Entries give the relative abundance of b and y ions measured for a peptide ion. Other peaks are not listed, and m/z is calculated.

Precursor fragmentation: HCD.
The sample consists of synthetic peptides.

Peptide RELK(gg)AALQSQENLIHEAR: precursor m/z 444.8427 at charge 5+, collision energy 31
175.1190 11 y1
188.1030 2 y3^2
246.1561 29 y2
256.6324 22 y4^2
286.1510 12 b2
313.1745 11 y5^2
321.1901 12 b4^2
356.7086 18 b5^2
369.7165 15 y6^2
375.1987 30 y3
392.2272 27 b6^2
399.2350 21 b3
399.5388 1 y10^3
426.7379 18 y7^2
448.7693 16 b7^2
491.2592 30 y8^2
512.2576 100 y4
512.7985 3 b8^2
555.2885 5 y9^2
556.3146 4 b9^2
598.8046 23 y10^2
625.3416 49 y5
641.3729 15 b4
662.8339 3 y11^2
684.8651 2 b11^2
712.4100 12 b5
719.3759 2 y12^2
738.4257 14 y6
783.4471 21 b6
852.4686 11 y7
896.5312 7 b7
981.5112 11 y8

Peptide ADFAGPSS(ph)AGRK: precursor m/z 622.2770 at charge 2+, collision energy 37
147.1128 24 y1
187.0713 40 b2
334.1397 100 b3
360.2354 16 y3
391.6815 19 y7^2
405.1768 4 b4
420.1922 14 y8^2
431.2725 35 y4
455.7108 9 y9^2
462.1983 10 b5
598.2709 7 y5
839.3771 28 y8
910.4142 12 y9

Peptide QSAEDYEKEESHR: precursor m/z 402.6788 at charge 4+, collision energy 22
175.1190 2 y1
200.1086 5 y3^2
312.1779 2 y2
359.8369 10 y8^3
393.1987 5 y6^2
398.1791 100 y9^3
399.2099 2 y3
441.1934 4 y10^3
457.7200 7 y7^2
464.8724 11 y11^3
493.8831 3 y12^3
528.2525 2 y4
539.2516 7 y8^2
596.7651 17 y9^2
657.2951 2 y5
661.2864 9 y10^2
696.8049 1 y11^2

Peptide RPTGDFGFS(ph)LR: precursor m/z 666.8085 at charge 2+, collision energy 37
175.1190 91 y1
254.1611 11 b2
288.2030 42 y2
355.2088 4 b3
412.2303 4 b4
527.2573 100 b5
674.3256 15 b6
731.3471 41 b7
878.4155 16 b8

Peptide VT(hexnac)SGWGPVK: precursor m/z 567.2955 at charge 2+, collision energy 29
147.1128 10 y1
246.1812 2 y2
343.2340 36 y3
400.2554 59 y4
586.3348 14 y5
643.3562 24 y6
730.3882 100 y7

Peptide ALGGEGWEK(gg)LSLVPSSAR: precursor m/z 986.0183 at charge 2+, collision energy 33
175.1190 7 y1
185.1284 2 b2
299.1714 2 b4
333.1881 2 y3
420.2201 2 y4
428.2140 2 b5
517.2729 100 y5
616.3413 20 y6
671.3148 4 b7
729.4254 11 y7
800.3574 6 b8
816.4574 48 y8
836.9363 3 y14^2
893.9578 2 y16^2
929.5414 35 y9
1042.4952 6 b9
1155.5793 3 b10
1171.6793 23 y10
1300.7219 23 y11
1355.6954 3 b12
1486.8013 6 y12
1543.8228 9 y13

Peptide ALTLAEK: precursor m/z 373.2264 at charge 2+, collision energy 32
147.1128 60 y1
185.1284 48 b2
230.6419 1 y4^2
276.1554 60 y2
286.1761 37 b3
347.1925 98 y3
460.2766 35 y4
561.3243 100 y5
674.4083 9 y6

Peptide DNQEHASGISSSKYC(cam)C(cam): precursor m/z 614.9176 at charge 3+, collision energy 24
179.0485 42 y1
230.0771 10 b2
339.0791 15 y2
348.1408 1 b6^2
358.1357 2 b3
359.1384 3 y5^2
391.6568 3 b7^2
402.6544 17 y6^2
420.1675 12 b8^2
446.1704 43 y7^2
476.7096 22 b9^2
487.1783 2 b4
502.1425 11 y3
502.7124 7 y8^2
520.2256 30 b10^2
531.2231 1 y9^2
563.7416 3 b11^2
610.2578 2 y11^2
624.2372 5 b5
630.2374 17 y4
671.3051 2 b13^2
678.7872 3 y12^2
695.2744 8 b6
717.2695 55 y5
743.3085 6 y13^2
752.8368 9 b14^2
782.3064 10 b7
804.3015 66 y6
807.3378 11 y14^2
832.8521 19 b15^2
839.3278 80 b8
891.3335 100 y7
952.4119 48 b9
1004.4176 2 y8
1039.4440 6 b10
1061.4391 2 y9

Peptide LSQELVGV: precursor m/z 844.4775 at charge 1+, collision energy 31
175.1077 6 y2
201.1234 10 b2
329.1819 16 b3
458.2245 100 b4
571.3086 36 b5
670.3770 8 b6
727.3985 5 b7

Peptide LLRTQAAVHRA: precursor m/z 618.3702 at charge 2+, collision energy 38
227.1754 39 b2
246.1561 29 y2
383.2150 24 y3
383.2765 38 b3
482.2834 28 y4
553.3205 80 y5
573.8464 100 b10^2
624.3576 62 y6
752.4162 85 y7
754.4570 70 b7
990.5844 40 b9

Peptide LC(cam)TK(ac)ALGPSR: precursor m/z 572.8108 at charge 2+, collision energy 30
175.1190 4 y1
262.1510 1 y2
274.1220 30 b2
359.2037 14 y3
375.1697 3 b3
385.7296 2 y7^2
416.2252 63 y4
436.2534 10 y8^2
516.2687 25 y9^2
529.3093 38 y5
545.2752 3 b4
600.3464 54 y6
616.3123 9 b5
729.3964 3 b6
770.4519 31 y7
786.4178 1 b7
871.4996 100 y8
1031.5303 11 y9